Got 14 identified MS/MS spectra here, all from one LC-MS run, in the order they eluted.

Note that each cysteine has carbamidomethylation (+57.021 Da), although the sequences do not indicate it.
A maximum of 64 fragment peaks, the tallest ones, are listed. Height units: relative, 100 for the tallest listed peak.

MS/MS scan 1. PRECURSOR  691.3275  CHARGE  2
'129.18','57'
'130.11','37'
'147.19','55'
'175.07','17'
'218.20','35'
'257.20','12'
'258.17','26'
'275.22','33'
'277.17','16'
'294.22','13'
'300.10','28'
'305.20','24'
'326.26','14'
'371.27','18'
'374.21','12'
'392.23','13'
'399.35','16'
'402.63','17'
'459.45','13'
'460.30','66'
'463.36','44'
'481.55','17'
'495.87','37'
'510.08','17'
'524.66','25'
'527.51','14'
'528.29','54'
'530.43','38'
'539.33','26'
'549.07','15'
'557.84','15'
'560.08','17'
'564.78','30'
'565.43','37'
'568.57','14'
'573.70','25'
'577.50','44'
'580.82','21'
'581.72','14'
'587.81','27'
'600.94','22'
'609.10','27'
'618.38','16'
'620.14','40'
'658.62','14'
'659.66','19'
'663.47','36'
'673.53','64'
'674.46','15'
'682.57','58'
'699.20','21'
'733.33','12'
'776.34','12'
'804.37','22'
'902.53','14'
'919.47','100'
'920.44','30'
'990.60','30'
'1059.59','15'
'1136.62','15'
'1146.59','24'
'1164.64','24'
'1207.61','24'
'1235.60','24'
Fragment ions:
147.19 → y1 +K
218.20 → y2 +A
305.20 → y3 +S
392.23 → y4 +S
463.36 → y5 +A
294.22 → b2 +HR
733.33 → b5 +EFY
804.37 → b6 +A
919.47 → b7 +D
460.30 → b7^2
990.60 → b8 +A
495.87 → b8^2
539.33 → b9^2 +S
1164.64 → b10 +S
1235.60 → b11 +A
618.38 → b11^2
129.18 → y1-H2O
374.21 → y4-H2O
277.17 → b2-NH3
902.53 → b7-NH3
1059.59 → b9-H2O
1146.59 → b10-H2O
1136.62 → a10
1207.61 → a11
682.57 → p-H2O^2
920.44 → b7 M+1
ID: HREFYADASSAK
Estimated confidence: very strong, 99%
Mass error: -1.3 ppm; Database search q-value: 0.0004; From protein: Protease HtpX (htpX, P57406); Location: 220-231

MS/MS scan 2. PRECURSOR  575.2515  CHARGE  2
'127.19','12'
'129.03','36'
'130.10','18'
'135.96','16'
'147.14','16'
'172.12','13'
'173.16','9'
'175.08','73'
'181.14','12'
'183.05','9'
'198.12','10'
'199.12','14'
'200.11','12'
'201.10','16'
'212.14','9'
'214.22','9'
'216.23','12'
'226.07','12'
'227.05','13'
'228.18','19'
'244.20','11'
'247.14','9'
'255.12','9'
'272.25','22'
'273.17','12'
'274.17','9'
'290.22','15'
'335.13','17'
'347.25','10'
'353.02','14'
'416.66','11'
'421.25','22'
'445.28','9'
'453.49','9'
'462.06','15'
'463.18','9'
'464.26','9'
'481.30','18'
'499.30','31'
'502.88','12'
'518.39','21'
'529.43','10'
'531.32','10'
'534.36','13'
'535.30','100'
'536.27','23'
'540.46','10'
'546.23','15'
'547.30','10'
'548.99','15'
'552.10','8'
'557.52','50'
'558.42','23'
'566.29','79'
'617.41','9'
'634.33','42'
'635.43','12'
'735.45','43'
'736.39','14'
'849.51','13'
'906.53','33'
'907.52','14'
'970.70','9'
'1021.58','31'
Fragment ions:
175.08 → y1 +R
290.22 → y2 +D
421.25 → y3 +M
535.30 → y4 +N
634.33 → y5 +V
735.45 → y6 +T
849.51 → y7 +N
906.53 → y8 +G
1021.58 → y9 +D
244.20 → b2 +QD
226.07 → b2-H2O
227.05 → b2-NH3
216.23 → a2
566.29 → p-H2O^2
536.27 → y4 M+1
635.43 → y5 M+1
736.39 → y6 M+1
907.52 → y8 M+1
ID: QDGNTVNMDR
Estimated confidence: very strong, 99%
Mass error: +0.4 ppm; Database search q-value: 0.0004; From protein: Flagellar basal body rod protein FlgB (flgB, P57419); Location: 92-101

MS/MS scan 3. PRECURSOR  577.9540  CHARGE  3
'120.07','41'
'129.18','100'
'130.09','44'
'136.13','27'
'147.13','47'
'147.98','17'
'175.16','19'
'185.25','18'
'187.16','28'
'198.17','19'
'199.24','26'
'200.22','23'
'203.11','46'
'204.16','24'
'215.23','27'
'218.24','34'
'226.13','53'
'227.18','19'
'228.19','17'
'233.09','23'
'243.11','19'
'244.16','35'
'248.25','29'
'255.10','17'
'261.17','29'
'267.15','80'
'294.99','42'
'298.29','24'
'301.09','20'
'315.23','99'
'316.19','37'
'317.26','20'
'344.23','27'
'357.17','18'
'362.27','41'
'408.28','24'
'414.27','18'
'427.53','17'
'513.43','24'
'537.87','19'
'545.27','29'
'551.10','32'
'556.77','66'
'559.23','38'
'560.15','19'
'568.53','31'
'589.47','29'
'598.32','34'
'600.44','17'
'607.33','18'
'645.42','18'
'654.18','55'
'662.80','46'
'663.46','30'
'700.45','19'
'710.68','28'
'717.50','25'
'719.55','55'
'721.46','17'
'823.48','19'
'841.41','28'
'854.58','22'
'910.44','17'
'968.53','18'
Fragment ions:
147.13 → y1 +K
248.25 → y2 +T
362.27 → y3 +N
589.47 → y5 +NI
717.50 → y6 +Q
854.58 → y7 +H
968.53 → y8 +N
598.32 → y10^2 +NI
662.80 → y11^2 +E
719.55 → y12^2 +I
408.28 → b3 +M(+15.99)FI
129.18 → y1-H2O
344.23 → y3-H2O
700.45 → y6-NH3
267.15 → a2
ID: M(+15.99)FIENINHQNINTK
Estimated confidence: very strong, 99%
Mass error: -0.5 ppm; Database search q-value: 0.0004; From protein: Flagellar hook-basal body complex protein FliE (fliE, P57174); Location: 1-14

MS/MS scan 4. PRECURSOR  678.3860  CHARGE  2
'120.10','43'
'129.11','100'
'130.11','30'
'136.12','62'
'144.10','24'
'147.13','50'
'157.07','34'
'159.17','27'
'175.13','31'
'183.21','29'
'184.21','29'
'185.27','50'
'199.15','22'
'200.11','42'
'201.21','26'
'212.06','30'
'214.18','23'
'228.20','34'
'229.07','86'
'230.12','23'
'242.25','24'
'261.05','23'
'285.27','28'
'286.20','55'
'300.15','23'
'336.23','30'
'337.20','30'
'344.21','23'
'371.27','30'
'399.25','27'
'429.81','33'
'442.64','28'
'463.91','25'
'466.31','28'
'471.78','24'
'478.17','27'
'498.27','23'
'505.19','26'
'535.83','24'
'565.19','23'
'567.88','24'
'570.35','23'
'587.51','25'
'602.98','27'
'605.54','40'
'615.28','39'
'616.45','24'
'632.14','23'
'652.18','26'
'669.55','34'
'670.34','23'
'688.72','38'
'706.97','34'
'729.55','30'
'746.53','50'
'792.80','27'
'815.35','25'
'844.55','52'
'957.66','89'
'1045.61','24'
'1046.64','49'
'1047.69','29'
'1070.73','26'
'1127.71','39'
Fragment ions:
147.13 → y1 +K
616.45 → y5
729.55 → y6 +L
844.55 → y7 +D
957.66 → y8 +I
1070.73 → y9 +I
535.83 → y9^2
1127.71 → y10 +G
229.07 → b2 +NN
286.20 → b3 +G
399.25 → b4 +I
605.54 → b11^2
129.11 → y1-H2O
212.06 → b2-NH3
669.55 → p-H2O^2
ID: NNGIIDLNNLKK
Estimated confidence: very strong, 99%
Mass error: +0.4 ppm; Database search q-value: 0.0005; From protein: Cysteine desulfurase IscS (iscS, P57657); Location: 128-139

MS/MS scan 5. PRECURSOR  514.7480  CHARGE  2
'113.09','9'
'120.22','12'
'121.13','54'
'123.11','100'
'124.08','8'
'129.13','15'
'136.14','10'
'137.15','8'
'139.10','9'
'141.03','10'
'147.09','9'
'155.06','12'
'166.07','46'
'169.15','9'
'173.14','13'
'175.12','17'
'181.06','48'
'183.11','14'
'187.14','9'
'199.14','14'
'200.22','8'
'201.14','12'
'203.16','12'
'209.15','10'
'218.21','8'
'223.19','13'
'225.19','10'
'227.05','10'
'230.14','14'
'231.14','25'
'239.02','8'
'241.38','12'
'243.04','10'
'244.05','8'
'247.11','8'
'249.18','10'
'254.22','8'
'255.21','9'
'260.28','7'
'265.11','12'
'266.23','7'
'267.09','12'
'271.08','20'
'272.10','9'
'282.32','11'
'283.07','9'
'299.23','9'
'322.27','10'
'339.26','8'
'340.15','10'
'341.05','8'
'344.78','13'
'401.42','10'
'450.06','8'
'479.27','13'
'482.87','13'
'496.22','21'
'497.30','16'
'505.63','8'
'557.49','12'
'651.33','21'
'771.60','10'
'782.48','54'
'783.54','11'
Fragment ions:
175.12 → y1 +R
322.27 → y2 +F
651.33 → y5 +SEL
782.48 → y6 +M
247.11 → b2 +VM(+15.99)
505.63 → p-H2O^2
120.22 → imm F
783.54 → y6 M+1
ID: VM(+15.99)MSELFR
Estimated confidence: strong, 90%
Mass error: -1.6 ppm; From protein: NADH-quinone oxidoreductase subunit C/D (nuoC, P57254); Location: 308-315

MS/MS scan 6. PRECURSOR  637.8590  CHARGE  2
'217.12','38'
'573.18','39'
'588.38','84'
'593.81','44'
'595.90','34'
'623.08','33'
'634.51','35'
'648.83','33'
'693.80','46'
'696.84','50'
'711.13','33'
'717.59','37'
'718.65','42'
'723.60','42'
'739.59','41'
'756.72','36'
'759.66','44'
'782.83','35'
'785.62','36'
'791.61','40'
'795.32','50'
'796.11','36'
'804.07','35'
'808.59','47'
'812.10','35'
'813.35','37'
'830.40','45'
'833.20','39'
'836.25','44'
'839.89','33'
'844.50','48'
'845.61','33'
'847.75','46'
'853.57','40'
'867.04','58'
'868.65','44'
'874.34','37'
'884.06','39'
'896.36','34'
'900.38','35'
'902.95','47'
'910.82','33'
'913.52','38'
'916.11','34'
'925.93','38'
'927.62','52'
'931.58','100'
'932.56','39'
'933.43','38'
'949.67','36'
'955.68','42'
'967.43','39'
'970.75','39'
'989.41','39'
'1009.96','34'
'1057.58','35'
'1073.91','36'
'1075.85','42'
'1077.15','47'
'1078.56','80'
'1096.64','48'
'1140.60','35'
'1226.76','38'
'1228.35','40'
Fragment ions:
844.50 → y8
931.58 → y9 +S
1078.56 → y10 +F
588.38 → y11^2 +P
845.61 → y8 M+1
932.56 → y9 M+1
ID: VPFSGDVVTVVR
Estimated confidence: strong, 90%
Mass error: +0.3 ppm; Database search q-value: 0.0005; From protein: Translation initiation factor IF-2 (infB, P57458); Location: 609-620

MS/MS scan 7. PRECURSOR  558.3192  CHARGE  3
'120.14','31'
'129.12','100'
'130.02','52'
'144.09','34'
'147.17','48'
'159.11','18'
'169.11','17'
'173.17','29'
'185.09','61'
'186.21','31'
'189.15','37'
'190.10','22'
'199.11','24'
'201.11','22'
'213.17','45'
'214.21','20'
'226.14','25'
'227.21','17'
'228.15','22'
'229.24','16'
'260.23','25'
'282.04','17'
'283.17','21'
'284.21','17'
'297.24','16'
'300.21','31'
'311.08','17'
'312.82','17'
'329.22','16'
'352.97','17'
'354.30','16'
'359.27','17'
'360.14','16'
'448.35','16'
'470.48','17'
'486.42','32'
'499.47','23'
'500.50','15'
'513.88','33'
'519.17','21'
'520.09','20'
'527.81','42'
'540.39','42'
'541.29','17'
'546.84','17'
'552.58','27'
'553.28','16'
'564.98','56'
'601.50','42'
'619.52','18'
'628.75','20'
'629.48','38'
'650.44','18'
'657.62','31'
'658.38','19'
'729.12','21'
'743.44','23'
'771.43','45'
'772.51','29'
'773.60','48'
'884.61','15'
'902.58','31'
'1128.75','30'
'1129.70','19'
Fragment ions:
147.17 → y1 +K
260.23 → y2 +L
359.27 → y3 +V
619.52 → y5 +FI
1128.75 → y9
564.98 → y9^2
628.75 → y10^2 +K
729.12 → y12^2 +TV
486.42 → y12^3
527.81 → b9^2
601.50 → b10^2 +F
657.62 → b11^2 +I
129.12 → y1-H2O
199.11 → b2-H2O
300.21 → b3-H2O
189.15 → a2
552.58 → p-H2O^3
120.14 → imm F
1129.70 → y9 M+1
ID: DTTVKPQFHFIVLK
Estimated confidence: very strong, 99%
Mass error: +0.6 ppm; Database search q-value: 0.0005; From protein: Periplasmic chaperone PpiD (ppiD, P57550); Location: 448-461

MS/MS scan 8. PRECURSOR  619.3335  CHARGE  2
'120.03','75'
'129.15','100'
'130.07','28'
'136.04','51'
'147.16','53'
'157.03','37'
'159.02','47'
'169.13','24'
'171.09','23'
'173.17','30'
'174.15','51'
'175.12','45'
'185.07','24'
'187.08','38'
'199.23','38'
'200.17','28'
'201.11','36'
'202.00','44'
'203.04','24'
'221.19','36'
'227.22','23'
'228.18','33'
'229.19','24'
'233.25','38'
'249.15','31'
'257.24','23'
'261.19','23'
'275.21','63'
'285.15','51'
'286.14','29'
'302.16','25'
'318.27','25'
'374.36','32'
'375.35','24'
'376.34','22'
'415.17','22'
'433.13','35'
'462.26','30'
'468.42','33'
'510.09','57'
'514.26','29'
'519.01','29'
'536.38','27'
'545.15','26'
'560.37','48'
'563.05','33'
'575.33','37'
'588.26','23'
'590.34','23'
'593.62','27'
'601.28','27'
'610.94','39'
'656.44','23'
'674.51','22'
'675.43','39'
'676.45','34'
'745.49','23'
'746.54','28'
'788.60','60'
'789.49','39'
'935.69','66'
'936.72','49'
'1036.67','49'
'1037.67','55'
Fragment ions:
147.16 → y1 +K
374.36 → y3 +VK
560.37 → y4 +W
675.43 → y5 +D
788.60 → y6 +L
935.69 → y7 +F
468.42 → y7^2
1036.67 → y8 +T
519.01 → y8^2
202.00 → b2 +NS
129.15 → y1-H2O
257.24 → y2-H2O
185.07 → b2-NH3
285.15 → b3-H2O
174.15 → a2
275.21 → y2 or a3
120.03 → imm F
159.02 → imm W
789.49 → y6 M+1
936.72 → y7 M+1
ID: NSTFLDWVKK
Estimated confidence: very strong, 99%
Mass error: +1.8 ppm; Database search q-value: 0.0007; From protein: Cytochrome bo(3) ubiquinol oxidase subunit 2 (cyoA, P57544); Location: 219-228

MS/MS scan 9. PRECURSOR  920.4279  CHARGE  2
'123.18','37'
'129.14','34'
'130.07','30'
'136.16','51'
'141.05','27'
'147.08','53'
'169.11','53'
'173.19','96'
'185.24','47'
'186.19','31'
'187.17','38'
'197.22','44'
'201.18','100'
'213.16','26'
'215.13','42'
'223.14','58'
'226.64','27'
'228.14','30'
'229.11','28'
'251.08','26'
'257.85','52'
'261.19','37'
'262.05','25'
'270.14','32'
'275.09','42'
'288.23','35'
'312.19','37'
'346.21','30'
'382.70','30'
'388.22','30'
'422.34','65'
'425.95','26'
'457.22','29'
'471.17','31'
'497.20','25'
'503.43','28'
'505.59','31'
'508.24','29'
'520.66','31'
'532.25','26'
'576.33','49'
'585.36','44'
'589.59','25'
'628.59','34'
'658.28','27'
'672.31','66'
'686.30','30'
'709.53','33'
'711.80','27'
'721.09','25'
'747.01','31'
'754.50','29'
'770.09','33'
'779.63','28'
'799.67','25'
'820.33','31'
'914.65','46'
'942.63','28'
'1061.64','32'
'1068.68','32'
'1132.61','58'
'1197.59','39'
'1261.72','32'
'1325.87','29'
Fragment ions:
147.08 → y1 +K
275.09 → y3 +GA
422.34 → y4 +F
585.36 → y5 +Y
672.31 → y6 +S
914.65 → y8 +EL
1061.64 → y9 +M(+15.99)
1132.61 → y10 +A
1261.72 → y11 +E
820.33 → y14^2 +SYQ
201.18 → b2 +SI
288.23 → b3 +S
129.14 → y1-H2O
270.14 → b3-H2O
173.19 → a2
136.16 → imm Y
ID: SISYQEAM(+15.99)ELSYFGAK
Estimated confidence: very strong, 99%
Mass error: +0.9 ppm; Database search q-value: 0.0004; From protein: Bifunctional aspartokinase/homoserine dehydrogenase (thrA, P57290); Location: 249-264

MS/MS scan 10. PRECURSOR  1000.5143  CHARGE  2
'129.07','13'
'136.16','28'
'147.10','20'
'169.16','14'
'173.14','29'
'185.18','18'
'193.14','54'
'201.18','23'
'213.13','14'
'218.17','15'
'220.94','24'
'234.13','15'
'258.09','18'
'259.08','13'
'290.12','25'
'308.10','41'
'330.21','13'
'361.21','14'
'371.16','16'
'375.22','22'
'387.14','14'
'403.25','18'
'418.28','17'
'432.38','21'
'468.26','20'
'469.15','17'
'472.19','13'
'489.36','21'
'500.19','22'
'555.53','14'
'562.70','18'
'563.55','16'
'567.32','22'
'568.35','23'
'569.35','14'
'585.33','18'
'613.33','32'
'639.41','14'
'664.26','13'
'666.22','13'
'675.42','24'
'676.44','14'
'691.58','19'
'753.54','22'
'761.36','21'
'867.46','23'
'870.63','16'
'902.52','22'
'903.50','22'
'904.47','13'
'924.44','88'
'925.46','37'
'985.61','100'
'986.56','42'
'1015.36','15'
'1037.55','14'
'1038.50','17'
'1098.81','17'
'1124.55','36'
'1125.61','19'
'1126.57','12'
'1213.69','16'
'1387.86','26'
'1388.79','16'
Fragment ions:
147.10 → y1 +K
234.13 → y2 +S
418.28 → y4 +AL
489.36 → y5 +A
675.42 → y7 +GE
985.61 → y10 +PNV
1098.81 → y11 +I
1213.69 → y12 +D
1387.86 → y14 +SS
371.16 → b4
500.19 → b5 +E
613.33 → b6 +I
902.52 → b9 +SSD
129.07 → y1-H2O
330.21 → y3-NH3
585.33 → a6
986.56 → y10 M+1
1388.79 → y14 M+1
ID: LGAEEISSDIPNVGEAALSK
Estimated confidence: very strong, 99%
Mass error: +1.5 ppm; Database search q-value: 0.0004; From protein: DNA-directed RNA polymerase subunit beta (rpoB, P57146); Location: 845-864

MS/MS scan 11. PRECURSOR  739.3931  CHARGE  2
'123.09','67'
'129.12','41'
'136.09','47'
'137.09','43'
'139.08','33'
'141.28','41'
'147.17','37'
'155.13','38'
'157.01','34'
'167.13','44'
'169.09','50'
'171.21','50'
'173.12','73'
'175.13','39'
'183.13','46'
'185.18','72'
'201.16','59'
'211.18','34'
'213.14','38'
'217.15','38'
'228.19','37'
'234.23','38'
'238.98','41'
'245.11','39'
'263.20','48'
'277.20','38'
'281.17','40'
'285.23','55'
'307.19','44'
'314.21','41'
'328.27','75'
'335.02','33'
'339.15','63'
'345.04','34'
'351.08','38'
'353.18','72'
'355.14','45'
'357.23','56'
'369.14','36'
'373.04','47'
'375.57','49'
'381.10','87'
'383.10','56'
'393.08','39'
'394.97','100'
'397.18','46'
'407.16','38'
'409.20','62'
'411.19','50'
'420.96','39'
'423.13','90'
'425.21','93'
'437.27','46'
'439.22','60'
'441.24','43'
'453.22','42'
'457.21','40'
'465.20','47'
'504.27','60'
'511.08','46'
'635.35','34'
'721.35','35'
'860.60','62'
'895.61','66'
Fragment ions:
147.17 → y1 +K
504.27 → y4 +EID
895.61 → y7 +YID
201.16 → b2 +AE
314.21 → b3 +L
173.12 → a2
136.09 → imm Y
ID: AELGIVYIDEIDK
Estimated confidence: very strong, 99%
Mass error: +0.3 ppm; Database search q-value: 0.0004; From protein: ATP-dependent Clp protease ATP-binding subunit ClpX (clpX, P57548); Location: 181-193

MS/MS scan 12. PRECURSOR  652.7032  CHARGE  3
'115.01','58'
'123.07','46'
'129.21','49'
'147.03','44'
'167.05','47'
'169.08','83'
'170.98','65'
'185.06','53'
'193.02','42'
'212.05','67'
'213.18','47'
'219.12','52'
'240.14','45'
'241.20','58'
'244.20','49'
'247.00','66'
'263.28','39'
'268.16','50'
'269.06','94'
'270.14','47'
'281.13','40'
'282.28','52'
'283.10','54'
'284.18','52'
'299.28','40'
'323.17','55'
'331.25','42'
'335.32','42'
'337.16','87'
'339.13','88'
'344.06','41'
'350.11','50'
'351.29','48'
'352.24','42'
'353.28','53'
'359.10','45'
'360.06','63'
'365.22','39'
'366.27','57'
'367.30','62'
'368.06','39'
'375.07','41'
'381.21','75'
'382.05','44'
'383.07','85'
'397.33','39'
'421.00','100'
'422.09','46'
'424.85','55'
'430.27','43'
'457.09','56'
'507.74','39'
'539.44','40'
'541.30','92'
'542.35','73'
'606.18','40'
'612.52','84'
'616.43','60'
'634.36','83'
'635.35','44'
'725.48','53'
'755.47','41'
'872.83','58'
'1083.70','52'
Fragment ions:
147.03 → y1 +K
541.30 → y5
612.52 → y6 +A
725.48 → y7 +I
1083.70 → y10 +PNF
247.00 → b2 +M(+15.99)V
360.06 → b3 +L
616.43 → b11^2
219.12 → a2
ID: M(+15.99)VLVTQNAPNFIAPAILK
Estimated confidence: strong, 90%
Mass error: -1.9 ppm; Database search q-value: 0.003; From protein: Alkyl hydroperoxide reductase C (BU182, P57279); Location: 1-18

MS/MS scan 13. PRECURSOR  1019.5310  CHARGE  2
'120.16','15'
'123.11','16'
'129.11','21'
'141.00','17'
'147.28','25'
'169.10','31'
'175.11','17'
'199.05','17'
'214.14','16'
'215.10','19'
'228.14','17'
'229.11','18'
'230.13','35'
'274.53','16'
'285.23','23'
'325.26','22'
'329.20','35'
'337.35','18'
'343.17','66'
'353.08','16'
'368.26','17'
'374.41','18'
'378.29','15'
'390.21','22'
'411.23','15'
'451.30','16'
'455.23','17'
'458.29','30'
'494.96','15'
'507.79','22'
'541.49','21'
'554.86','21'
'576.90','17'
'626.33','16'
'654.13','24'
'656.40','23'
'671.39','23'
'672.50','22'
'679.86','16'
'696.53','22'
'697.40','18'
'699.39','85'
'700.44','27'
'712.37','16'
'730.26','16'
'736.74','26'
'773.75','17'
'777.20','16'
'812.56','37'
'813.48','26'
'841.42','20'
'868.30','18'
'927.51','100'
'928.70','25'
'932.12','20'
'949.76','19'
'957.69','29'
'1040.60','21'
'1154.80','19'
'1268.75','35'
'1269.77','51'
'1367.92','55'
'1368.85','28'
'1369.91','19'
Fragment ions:
175.11 → y1 +R
699.39 → y7
812.56 → y8 +I
927.51 → y9 +D
1040.60 → y10 +I
1154.80 → y11 +N
1268.75 → y12 +N
1367.92 → y13 +V
230.13 → b2 +ND
343.17 → b3 +I
458.29 → b4 +D
671.39 → b6 +NV
325.26 → b3-H2O
700.44 → y7 M+1
928.70 → y9 M+1
1368.85 → y13 M+1
ID: NDIDNVVNNIDIGGPTLVR
Estimated confidence: very strong, 99%
Mass error: -0.8 ppm; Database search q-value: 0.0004; From protein: Bifunctional purine biosynthesis protein PurH (purH, P57143); Location: 117-135

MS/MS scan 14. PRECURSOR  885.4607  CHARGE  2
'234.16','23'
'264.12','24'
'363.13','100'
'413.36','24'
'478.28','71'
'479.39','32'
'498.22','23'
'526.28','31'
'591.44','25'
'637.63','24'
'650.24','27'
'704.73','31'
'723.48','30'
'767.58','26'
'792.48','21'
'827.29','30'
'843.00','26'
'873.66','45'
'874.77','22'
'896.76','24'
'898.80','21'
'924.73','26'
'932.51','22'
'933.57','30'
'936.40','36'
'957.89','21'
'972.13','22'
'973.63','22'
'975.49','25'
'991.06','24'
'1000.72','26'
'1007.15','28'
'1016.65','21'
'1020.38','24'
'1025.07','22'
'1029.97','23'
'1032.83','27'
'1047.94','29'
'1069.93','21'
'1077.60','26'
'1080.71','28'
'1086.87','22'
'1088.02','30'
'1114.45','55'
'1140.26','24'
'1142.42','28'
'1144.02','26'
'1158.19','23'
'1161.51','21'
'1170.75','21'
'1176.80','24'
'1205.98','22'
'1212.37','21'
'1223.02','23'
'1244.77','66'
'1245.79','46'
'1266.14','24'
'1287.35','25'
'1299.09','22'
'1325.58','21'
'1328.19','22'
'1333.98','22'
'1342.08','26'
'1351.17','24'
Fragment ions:
234.16 → y2 +SK
478.28 → y4 +PF
591.44 → y5 +L
933.57 → y8 +TQL
1244.77 → y11 +PTI
704.73 → y12^2 +Y
363.13 → b3 +M(+15.99)SQ
526.28 → b4 +Y
1161.51 → b10-H2O
498.22 → a4
479.39 → y4 M+1
1245.79 → y11 M+1
ID: M(+15.99)SQYPTITQLLPFSK
Estimated confidence: very strong, 99%
Mass error: -0.1 ppm; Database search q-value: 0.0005; From protein: ATP synthase gamma chain (atpG, P57123); Location: 179-193

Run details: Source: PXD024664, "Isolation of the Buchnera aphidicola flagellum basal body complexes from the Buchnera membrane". Biological source: Buchnera aphidicola str. APS (Acyrthosiphon pisum). Tests a procedure to isolate flagellum basal body complexes from the membrane of the aphid endosymbiont Buchnera aphidicola. Samples were taken at five successive purification steps (lysate, pH 10, first spin, third spin, final pellet) and analysed by proteomics to follow the enrichment of flagellum-related proteins. Buchnera cells isolated from pea aphids, lysed (lysozyme, EDTA, Triton, DNase), pH 10, 5000g spins, 30,000g pellet in TET buffer; SDS-PAGE bands excised; C18 nanoLC-MS/MS on Orbitrap Fusion, HCD; SEQUEST/Proteome Discoverer. Sample details: strain: APS (symbiont of Acyrthosiphon pisum); material: Buchnera cells isolated from pea aphids; host: Acyrthosiphon pisum line LSR1, 4th instar. Protease for the digest: trypsin. Mass spectrometer used: Orbitrap Fusion. Fragment m/z values are accurate only to about 0.5.